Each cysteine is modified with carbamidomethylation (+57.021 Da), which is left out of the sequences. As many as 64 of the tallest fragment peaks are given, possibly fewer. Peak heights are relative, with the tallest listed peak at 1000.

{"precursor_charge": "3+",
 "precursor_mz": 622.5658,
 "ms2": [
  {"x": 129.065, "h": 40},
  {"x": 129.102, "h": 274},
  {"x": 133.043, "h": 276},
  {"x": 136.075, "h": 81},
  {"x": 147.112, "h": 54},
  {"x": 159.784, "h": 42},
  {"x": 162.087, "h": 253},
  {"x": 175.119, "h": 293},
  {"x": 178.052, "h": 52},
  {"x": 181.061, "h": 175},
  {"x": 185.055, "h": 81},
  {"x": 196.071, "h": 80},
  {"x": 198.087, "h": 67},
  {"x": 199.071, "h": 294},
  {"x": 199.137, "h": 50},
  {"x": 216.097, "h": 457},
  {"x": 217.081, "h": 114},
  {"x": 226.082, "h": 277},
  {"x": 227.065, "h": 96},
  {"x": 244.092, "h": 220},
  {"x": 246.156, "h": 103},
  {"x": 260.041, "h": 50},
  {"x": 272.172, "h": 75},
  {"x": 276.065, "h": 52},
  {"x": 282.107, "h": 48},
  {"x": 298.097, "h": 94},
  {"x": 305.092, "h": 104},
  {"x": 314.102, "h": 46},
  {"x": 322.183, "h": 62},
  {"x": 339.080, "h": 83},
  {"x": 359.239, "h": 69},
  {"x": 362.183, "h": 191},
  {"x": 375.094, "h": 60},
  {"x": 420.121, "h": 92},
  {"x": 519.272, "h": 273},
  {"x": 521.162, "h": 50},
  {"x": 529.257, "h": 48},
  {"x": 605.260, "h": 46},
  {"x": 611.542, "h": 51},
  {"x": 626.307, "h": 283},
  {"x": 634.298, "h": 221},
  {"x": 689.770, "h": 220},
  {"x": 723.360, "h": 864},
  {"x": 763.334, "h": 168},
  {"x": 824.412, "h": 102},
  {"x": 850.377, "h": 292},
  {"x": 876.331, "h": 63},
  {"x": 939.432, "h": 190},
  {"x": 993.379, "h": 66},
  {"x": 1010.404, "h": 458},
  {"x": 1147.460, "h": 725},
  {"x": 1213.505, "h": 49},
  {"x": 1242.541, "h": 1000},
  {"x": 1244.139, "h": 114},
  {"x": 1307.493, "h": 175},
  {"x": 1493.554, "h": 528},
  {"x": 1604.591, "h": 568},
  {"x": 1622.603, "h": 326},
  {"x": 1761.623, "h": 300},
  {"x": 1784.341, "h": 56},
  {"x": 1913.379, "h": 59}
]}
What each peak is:
133.043: Imm-C(cam)
175.119: y1
199.071: int(SE-H2O)
216.097: a2
217.081: int(SE)
226.082: b2-H2O
227.065: b2-NH3
244.092: b2
246.156: y2
276.065: int(DC)
298.097: int(CH)
359.239: y3
519.272: y4
634.298: y5
689.770: y11^2
763.334: y6
850.377: y7
876.331: y14^2
993.379: y8-NH3
1010.404: y8
1147.460: y9
1307.493: y10
1493.554: y12
1604.591: y13-H2O
1622.603: y13
Candidates, best first: {"NEEN[Deamidated]ACHCSEDCLAR": "probable, 95%"}
Precursor mass error: -1.0 ppm
Intensity explained: 55%
Protein: Autotaxin (ENPP2, Q13822)

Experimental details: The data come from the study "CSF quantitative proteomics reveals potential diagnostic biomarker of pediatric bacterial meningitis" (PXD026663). Source organism: Homo sapiens. Digestion: trypsin. Instrument: Q Exactive. Charge deconvolution was applied to those fragments whose charge was readable.